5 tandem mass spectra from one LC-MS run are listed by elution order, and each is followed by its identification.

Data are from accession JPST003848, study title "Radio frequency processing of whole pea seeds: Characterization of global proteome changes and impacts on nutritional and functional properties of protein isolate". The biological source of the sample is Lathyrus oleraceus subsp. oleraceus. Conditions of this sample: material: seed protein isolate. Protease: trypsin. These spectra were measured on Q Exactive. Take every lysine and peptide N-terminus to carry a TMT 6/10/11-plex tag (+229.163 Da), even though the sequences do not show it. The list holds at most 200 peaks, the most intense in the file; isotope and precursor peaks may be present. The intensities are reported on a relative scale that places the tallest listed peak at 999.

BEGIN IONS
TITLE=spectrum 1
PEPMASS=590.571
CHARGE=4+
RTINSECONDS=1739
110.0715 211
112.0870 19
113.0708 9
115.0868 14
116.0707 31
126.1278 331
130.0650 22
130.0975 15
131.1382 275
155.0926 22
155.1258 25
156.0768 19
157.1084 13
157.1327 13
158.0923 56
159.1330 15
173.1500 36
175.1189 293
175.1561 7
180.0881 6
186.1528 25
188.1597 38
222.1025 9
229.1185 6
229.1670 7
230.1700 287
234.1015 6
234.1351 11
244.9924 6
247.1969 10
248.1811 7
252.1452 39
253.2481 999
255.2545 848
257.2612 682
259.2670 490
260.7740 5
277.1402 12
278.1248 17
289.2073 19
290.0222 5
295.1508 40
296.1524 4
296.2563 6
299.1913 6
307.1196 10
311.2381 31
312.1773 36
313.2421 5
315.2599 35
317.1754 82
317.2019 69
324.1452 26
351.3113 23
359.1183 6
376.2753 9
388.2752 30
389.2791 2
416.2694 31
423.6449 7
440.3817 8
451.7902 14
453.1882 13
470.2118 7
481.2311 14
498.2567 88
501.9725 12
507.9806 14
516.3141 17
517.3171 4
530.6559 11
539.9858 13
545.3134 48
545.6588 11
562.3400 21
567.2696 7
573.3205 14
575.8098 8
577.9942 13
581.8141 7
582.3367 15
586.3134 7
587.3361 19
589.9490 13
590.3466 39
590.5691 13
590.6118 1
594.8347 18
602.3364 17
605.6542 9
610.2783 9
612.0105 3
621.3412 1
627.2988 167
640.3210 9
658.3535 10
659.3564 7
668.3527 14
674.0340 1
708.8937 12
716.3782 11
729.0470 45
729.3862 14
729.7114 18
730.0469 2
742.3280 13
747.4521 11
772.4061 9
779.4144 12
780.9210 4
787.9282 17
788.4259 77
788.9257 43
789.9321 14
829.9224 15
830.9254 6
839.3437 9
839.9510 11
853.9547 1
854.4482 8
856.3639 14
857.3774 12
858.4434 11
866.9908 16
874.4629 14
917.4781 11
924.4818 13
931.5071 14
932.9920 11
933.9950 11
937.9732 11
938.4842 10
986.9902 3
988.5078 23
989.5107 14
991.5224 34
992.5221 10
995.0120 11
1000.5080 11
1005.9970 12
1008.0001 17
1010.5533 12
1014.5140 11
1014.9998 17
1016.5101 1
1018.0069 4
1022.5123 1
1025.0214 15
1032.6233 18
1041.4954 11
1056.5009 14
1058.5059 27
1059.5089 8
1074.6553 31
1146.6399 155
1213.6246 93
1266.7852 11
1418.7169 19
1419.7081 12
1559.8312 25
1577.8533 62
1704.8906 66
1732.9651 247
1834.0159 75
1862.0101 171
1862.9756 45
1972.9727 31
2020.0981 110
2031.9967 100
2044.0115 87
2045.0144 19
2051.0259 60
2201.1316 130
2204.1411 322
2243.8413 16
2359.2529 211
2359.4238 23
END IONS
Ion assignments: 110.0715: imm(H); 112.0870: imm(R-NH3); 126.1278: reporter ion; 131.1382: reporter ion; 157.1084: y1-H2O+; 158.0923: y1-NH3+; 175.1189: y1+; 230.1700: whole tag; 289.2073: a1+; 295.1508: y2-NH3+; 296.1524: y2-NH3+ 13C; 312.1773: y2+; 317.2019: b1+; 359.1183: int(NDE); 388.2752: a2+; 389.2791: a2+ 13C; 416.2694: b2+; 451.7902: b4++; 453.1882: int(EWH); 481.2311: y3-NH3+; 498.2567: y3+; 501.9725: b7+++; 516.3141: b5++; 539.9858: b8+++; 545.3134: b3+; 586.3134: parent-NH3++++; 587.3361: int(DKN); 590.5691: parent++++; 602.3364: int(KED); 605.6542: y10+++; 610.2783: y4-NH3+; 621.3412: b10+++; 627.2988: y4+; 716.3782: int(EDKN); 729.0470: b12+++; 729.3862: b12+++ 13C; 742.3280: y5+; 839.3437: y6-NH3+; 856.3639: y6+; 866.9908: b9++; 931.5071: b10++; 1146.6399: b6+; 1213.6246: y7+; 1732.9651: b9+; 1834.0159: a10+; 1862.0101: b10+; 2359.2529: parent+
Potential peptides:
1. SVEKEDKNDEWHR, probability 0.99
PTMs: only the fixed ones
Order taken from the database: none

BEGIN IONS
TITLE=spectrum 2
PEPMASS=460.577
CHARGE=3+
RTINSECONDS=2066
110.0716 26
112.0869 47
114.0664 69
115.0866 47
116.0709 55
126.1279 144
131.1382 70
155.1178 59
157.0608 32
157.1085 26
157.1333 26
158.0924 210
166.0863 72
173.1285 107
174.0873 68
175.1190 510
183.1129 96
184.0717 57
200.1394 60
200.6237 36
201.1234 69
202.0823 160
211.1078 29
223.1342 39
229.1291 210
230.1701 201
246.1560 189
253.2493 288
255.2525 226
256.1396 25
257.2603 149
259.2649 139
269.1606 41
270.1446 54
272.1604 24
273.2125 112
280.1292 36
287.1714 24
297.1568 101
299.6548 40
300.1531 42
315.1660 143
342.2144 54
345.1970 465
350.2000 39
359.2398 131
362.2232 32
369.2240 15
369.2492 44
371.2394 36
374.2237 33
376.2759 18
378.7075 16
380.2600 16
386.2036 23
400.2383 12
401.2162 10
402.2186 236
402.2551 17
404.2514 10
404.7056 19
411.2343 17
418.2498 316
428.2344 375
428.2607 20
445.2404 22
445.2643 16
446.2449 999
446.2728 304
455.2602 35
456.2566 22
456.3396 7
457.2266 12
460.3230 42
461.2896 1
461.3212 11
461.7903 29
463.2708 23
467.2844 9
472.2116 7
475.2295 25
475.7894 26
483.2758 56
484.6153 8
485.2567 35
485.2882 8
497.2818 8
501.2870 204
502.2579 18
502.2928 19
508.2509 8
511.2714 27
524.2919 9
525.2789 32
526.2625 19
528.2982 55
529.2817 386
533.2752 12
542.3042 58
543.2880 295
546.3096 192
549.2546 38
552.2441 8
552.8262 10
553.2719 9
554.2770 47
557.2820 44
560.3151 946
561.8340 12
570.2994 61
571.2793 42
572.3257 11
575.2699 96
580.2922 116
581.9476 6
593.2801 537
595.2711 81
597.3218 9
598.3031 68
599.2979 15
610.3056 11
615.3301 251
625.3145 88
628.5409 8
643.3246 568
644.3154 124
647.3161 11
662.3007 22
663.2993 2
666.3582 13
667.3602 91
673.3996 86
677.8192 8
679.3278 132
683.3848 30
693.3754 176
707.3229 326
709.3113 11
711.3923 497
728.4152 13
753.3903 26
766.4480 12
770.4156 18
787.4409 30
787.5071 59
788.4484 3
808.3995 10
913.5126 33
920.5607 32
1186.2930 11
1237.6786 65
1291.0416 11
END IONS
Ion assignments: 112.0869: imm(R-NH3); 126.1279: reporter ion; 131.1382: reporter ion; 157.1085: y1-H2O+; 158.0924: y1-NH3+; 173.1285: int(SL-CO); 174.0873: int(NS-CO); 175.1190: y1+; 183.1129: int(SL-H2O); 184.0717: int(NS-H2O); 201.1234: int(SL); 202.0823: int(NS); 229.1291: y2-NH3+; 230.1701: whole tag; 246.1560: y2+; 272.1604: int(SLA); 297.1568: int(INS-H2O); 315.1660: int(INS); 342.2144: y3-NH3+; 345.1970: b1+; 359.2398: y3+; 386.2036: int(NSLA); 418.2498: a2+; 428.2344: b2-H2O+; 428.2607: y4-H2O+; 446.2449: b2+; 446.2728: y4+; 529.2817: b3-CH4SO+; 542.3042: y5-H2O+; 543.2880: y5-NH3+; 560.3151: y5+; 575.2699: b3-H2O+; 593.2801: b3+; 643.3246: b4-CH4SO+; 673.3996: y6+; 679.3278: a4+; 707.3229: b4+; 770.4156: y7-NH3+; 787.4409: y7+; 788.4484: y7+ 13C
Potential peptides:
1. DTM[+15.9949]NINSLAR, probability 0.99
PTMs: oxidation on M3
Order taken from the database: none

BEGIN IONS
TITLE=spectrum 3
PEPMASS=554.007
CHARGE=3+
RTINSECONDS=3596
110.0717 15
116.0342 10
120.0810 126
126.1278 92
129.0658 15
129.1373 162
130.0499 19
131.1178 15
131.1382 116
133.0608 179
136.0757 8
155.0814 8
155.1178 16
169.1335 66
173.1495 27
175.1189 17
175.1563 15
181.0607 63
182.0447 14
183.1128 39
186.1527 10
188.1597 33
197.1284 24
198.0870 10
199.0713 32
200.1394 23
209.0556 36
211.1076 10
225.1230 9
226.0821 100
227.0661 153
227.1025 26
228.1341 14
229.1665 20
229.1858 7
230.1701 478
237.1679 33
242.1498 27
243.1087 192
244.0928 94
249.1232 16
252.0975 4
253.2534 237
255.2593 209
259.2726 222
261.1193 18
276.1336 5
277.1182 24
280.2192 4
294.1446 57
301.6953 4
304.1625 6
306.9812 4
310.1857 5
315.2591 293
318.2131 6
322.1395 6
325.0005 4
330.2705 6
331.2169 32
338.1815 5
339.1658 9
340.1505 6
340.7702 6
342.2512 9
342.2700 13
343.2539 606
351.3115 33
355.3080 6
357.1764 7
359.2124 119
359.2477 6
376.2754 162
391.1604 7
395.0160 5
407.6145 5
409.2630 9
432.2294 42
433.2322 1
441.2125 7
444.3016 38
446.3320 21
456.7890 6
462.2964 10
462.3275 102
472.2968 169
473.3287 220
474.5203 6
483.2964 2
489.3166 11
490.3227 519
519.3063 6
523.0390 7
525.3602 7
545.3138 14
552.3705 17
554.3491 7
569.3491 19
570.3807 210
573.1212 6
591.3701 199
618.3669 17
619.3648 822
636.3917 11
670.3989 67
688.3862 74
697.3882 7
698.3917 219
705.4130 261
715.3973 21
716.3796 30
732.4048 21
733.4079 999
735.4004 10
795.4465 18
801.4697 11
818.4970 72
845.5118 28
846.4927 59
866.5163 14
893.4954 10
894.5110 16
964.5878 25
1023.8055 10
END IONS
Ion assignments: 126.1278: reporter ion; 129.1373: reporter ion; 131.1382: reporter ion; 230.1701: whole tag; 237.1679: y2++; 331.2169: a1+; 359.2124: b1+; 359.2477: y1-NH3+; 376.2754: y1+; 444.3016: a2+; 472.2968: b2+; 473.3287: y2+; 552.3705: y3-H2O+; 569.3491: b3+; 570.3807: y3+; 670.3989: a4+; 698.3917: b4+; 795.4465: b5+; 866.5163: a6+; 894.5110: b6+
Potential peptides:
1. ELPEPVPVPPK, probability 0.99
PTMs: only the fixed ones
Protein: Alpha-1,4 glucan phosphorylase (KIW84_011729, A0A9D5BFS4)
Species: Pisum sativum
Order taken from the database: P7-V8

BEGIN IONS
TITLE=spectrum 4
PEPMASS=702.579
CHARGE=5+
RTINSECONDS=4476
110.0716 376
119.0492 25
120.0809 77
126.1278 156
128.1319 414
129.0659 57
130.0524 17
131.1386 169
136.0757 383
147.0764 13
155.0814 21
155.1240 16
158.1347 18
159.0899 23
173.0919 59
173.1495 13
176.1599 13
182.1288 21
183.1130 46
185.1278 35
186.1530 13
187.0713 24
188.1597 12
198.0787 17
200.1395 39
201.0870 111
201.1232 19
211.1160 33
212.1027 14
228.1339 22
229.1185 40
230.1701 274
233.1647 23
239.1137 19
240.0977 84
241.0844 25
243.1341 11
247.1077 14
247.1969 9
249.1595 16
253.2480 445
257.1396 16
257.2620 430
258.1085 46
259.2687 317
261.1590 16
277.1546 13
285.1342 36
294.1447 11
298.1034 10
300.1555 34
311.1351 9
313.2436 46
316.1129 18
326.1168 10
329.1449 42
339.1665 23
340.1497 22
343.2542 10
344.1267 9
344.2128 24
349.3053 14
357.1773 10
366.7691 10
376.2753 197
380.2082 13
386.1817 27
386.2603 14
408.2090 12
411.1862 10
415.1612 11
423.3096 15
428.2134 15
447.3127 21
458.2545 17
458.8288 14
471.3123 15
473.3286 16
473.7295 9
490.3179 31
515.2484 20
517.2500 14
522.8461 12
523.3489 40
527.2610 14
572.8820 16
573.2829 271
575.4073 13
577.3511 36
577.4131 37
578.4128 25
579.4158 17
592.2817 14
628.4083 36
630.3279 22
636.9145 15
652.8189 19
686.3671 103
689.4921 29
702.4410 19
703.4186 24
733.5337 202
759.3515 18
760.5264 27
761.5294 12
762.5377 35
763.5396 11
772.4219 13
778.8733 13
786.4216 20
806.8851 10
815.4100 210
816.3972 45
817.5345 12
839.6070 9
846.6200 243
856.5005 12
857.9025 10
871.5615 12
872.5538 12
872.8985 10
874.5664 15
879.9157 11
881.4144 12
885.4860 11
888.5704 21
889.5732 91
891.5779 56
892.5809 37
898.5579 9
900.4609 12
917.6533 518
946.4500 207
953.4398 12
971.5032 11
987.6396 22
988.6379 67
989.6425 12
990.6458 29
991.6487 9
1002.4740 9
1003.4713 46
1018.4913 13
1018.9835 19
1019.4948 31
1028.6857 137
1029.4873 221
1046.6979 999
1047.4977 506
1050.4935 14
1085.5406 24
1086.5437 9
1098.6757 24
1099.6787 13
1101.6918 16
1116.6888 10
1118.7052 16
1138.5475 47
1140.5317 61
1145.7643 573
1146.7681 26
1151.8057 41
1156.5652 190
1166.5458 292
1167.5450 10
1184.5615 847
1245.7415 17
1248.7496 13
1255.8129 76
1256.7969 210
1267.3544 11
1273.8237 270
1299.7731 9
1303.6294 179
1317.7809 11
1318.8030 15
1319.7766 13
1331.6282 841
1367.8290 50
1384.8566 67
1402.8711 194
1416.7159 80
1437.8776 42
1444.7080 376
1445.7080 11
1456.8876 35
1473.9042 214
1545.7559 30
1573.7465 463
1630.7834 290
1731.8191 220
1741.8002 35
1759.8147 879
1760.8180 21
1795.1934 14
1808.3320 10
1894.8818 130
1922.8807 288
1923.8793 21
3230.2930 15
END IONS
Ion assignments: 110.0716: imm(H); 120.0809: imm(F); 126.1278: reporter ion; 128.1319: reporter ion; 131.1386: reporter ion; 136.0757: imm(Y); 173.0919: int(AE-CO); 185.1278: int(LA); 187.0713: int(EG); 200.1395: int(QV-CO); 201.0870: int(AE); 201.1232: int(DL-CO); 228.1339: int(QV); 229.1185: int(DL); 230.1701: whole tag; 233.1647: int(FI-CO); 239.1137: int(TH); 240.0977: int(EQ-H2O); 243.1341: int(LE); 249.1595: int(YL-CO); 257.1396: int(HF-CO); 258.1085: int(EQ); 261.1590: int(FI); 277.1546: int(YL); 285.1342: int(HF); 298.1034: int(EGE-H2O); 300.1555: int(IEG); 311.1351: int(AEQ-H2O); 316.1129: int(EGE); 329.1449: int(AEQ); 339.1665: int(EQV-H2O); 344.2128: b1+; 357.1773: int(EQV); 376.2753: y1+; 386.1817: int(THF); 428.2134: int(AEQV); 458.2545: b2+; 527.2610: int(HFIE); 573.2829: b3+; 628.4083: y7-H2O++; 686.3671: b4+; 733.5337: y2+; 778.8733: b11-NH3++; 806.8851: b12-H2O++; 815.4100: b5+; 846.6200: y3+; 917.6533: y4+; 946.4500: b6+; 1018.4913: b15++; 1028.6857: y5-H2O+; 1029.4873: b7-H2O+; 1046.6979: y5+; 1047.4977: b7+; 1145.7643: y6+; 1146.7681: y6+ 13C; 1156.5652: a8+; 1166.5458: b8-H2O+; 1167.5450: b8-H2O+ 13C; 1184.5615: b8+; 1255.8129: y7-H2O+; 1256.7969: y7-NH3+; 1273.8237: y7+; 1303.6294: a9+; 1331.6282: b9+; 1384.8566: y8-H2O+; 1402.8711: y8+; 1416.7159: a10+; 1444.7080: b10+; 1445.7080: b10+ 13C; 1456.8876: y9-NH3+; 1473.9042: y9+; 1545.7559: a11+; 1573.7465: b11+; 1630.7834: b12+; 1731.8191: a13+; 1741.8002: b13-H2O+; 1759.8147: b13+; 1760.8180: b13+ 13C; 1894.8818: a14+; 1922.8807: b14+; 1923.8793: b14+ 13C
Potential peptides:
1. NNDLEMTHFIEGEYLAEQVEAIKK, probability 0.99
PTMs: only the fixed ones
Order taken from the database: none
Probably mixed in: DDGIVGVLNETWSGGK, 3+, precursor 702.38. Ions: 490.3179: y3+; 577.3511: y4+; 630.3279: b4+; 786.4216: b6+; 885.4860: b7+

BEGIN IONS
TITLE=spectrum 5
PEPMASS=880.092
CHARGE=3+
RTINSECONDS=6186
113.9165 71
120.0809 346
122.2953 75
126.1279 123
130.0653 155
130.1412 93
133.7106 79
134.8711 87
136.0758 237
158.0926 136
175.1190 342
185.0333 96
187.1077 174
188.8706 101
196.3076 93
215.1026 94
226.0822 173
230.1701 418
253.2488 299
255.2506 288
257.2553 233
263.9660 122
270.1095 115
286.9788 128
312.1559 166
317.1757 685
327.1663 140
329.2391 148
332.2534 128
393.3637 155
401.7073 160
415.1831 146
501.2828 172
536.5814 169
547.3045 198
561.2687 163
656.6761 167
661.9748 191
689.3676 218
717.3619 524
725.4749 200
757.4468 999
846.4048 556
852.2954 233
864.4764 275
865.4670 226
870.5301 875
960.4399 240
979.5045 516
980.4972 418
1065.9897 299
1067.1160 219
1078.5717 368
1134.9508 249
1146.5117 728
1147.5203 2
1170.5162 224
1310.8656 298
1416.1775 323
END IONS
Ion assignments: 120.0809: imm(F); 126.1279: reporter ion; 130.1412: reporter ion; 158.0926: y1-NH3+; 175.1190: y1+; 230.1701: whole tag; 329.2391: b1+; 415.1831: int(ADVE); 501.2828: b3+; 547.3045: y5+; 689.3676: a5+; 717.3619: b5+; 846.4048: b6+; 864.4764: y8+; 960.4399: b7+; 979.5045: y9+; 1078.5717: y10+; 1146.5117: b9+; 1147.5203: b9+ 13C
Potential peptides:
1. VDGSEENADVEWVDAFVGAIMR, probability 0.99
PTMs: only the fixed ones
Protein: Uncharacterized protein (KIW84_060568, A0A9D4W2M3)
Species: Pisum sativum
Order taken from the database: D2-G3, S4-E5, A8-D9, V10-W12, A15-V17, G18-M21